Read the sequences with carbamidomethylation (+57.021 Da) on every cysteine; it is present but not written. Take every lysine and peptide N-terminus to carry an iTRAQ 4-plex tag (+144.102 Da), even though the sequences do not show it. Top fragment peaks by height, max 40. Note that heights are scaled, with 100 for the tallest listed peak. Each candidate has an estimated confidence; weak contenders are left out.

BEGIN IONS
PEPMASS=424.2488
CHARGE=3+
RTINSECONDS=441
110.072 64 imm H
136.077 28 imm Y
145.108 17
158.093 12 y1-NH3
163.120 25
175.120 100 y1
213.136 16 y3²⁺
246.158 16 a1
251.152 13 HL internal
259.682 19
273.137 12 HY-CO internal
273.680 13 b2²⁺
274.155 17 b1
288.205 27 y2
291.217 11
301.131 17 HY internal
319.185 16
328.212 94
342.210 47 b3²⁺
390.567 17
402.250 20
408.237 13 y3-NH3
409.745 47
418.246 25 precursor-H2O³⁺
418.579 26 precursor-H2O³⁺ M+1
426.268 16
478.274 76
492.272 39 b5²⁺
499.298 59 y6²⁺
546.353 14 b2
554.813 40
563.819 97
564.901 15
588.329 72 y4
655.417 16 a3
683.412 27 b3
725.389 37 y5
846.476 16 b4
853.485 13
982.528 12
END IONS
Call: EKHYHLR (prob. 0.99)
PTMs: only the fixed ones | Formula: C52[13C]6H91N17[15N]2O13 | Theoretical neutral mass: 1269.7186 Da | Bonds covered: 6 of 6 | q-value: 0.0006 | Species: Homo sapiens | Observed mass: 1269.725 Da | Stretches of unproven order: none

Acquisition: Material from Homo sapiens was analysed. Sample conditions: strain: HCT116; material: cells; health: colorectal cancer; itraq mix: metastatic clone (116, 117) vs non-metastatic parent clone (114, 115). The sample was digested using trypsin. Spectrometer: LTQ Orbitrap Velos.